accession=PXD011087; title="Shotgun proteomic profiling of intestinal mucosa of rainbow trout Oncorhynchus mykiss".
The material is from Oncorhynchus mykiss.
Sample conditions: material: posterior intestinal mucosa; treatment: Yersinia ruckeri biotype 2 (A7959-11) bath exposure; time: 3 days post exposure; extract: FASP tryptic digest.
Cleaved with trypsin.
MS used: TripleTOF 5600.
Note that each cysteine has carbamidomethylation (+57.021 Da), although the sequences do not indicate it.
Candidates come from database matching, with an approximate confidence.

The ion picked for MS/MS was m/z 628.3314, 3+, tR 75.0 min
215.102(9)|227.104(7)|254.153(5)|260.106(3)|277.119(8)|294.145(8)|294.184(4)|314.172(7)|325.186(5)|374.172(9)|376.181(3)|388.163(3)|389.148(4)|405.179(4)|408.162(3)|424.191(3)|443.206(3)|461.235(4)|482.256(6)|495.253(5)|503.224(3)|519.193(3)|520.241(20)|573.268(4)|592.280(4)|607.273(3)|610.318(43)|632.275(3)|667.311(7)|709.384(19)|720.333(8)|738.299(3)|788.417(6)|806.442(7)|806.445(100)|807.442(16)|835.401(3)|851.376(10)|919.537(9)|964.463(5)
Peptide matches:
#1 LAMQEFMILPVGASTFK (99%)
Modifications: none
Error: -0.5 ppm
Share of listed intensity explained: 35%
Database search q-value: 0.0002
Neutral mass: 1881.972 Da
Residues whose order the peaks leave open: L1-E5, G12-A13, S14-T15, F16-K17
Annotated peaks: 294.184 (y2+), 325.186 (int(PVGA)), 389.148 (int(MQE)), 405.179 (int(QEF)), 482.256 (y4+), 573.268 (b5+), 610.318 (y6+), 709.384 (y7+), 720.333 (b6+), 788.417 (y8-H2O+), 806.442 (y8+), 851.376 (b7+), 919.537 (y9+), 964.463 (b8+)